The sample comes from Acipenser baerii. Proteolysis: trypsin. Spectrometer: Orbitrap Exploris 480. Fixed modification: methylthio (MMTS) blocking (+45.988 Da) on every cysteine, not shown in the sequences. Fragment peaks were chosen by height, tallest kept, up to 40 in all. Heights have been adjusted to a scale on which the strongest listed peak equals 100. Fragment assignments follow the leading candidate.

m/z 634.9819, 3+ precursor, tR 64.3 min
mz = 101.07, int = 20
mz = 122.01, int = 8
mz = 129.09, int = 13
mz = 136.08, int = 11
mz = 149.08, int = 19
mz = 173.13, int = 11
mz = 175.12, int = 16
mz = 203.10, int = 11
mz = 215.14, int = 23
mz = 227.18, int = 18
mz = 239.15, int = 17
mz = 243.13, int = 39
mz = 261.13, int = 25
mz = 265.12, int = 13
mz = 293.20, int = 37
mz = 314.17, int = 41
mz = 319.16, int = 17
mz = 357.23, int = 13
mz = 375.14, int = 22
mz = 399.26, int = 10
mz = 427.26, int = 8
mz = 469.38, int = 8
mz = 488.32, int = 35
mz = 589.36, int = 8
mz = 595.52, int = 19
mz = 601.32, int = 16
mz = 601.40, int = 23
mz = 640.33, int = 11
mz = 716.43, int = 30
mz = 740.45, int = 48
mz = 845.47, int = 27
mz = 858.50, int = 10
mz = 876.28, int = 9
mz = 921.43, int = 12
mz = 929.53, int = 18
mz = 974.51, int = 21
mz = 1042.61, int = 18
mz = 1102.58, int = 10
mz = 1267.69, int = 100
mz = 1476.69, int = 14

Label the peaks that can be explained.
mz,ion
175.12,y1 +R
488.32,y4 +LSL
601.40,y5 +L
716.43,y6 +D
845.47,y7 +E
974.51,y8 +E
1102.58,y9 +Q
1476.69,y12 +PCQ
243.13,b2 +LE
314.17,b3 +A
427.26,b4 +L
357.23,y3-H2O
215.14,a2
399.26,a4

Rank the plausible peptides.
1. LEALPCQQEEDLLSLR | near certain, 99%

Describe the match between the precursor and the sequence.
Taking 634.9815 as the calculated m/z, the error equals +0.6 ppm.